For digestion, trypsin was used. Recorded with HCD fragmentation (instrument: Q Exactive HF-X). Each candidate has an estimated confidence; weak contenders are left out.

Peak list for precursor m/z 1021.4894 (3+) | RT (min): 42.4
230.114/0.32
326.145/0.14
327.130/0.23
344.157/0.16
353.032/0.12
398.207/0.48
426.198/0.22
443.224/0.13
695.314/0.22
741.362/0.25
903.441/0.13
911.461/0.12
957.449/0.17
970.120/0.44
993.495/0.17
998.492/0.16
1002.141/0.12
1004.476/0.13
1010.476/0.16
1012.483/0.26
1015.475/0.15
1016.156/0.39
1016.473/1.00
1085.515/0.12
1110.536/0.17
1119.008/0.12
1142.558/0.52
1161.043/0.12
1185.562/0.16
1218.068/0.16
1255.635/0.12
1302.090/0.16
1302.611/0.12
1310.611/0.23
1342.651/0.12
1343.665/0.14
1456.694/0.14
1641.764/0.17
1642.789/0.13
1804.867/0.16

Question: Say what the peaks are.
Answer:
m/z 398.207: y_3+ +HNK
m/z 741.362: y_6+ +SQQ
m/z 911.461: y_8+ +GL
m/z 998.492: y_9+ +S
m/z 1085.515: y_10+ +S
m/z 1142.558: y_11+ +G
m/z 1255.635: y_12+ +L
m/z 1342.651: y_13+ +S
m/z 1456.694: y_14+ +N
m/z 1641.764: y_16+ +GQ
m/z 1804.867: y_17+ +Y
m/z 1110.536: y_22++
m/z 1161.043: y_23++ +T
m/z 1218.068: y_24++ +N
m/z 1310.611: y_26++ +GQ
m/z 230.114: b_2+ +QT
m/z 344.157: b_3+ +N
m/z 443.224: b_4+ +V
m/z 1302.090: y_26-NH3++
m/z 326.145: b_3-H2O+
m/z 327.130: b_3-NH3+
m/z 426.198: b_4-NH3+
m/z 1012.483: b_10-NH3+
m/z 1015.475: p-H2O+++
m/z 1343.665: y_13+ M+1

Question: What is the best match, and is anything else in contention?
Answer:
- QTNVGQNTSVSAAYGQNSLGSSGLSQQHNK [confident]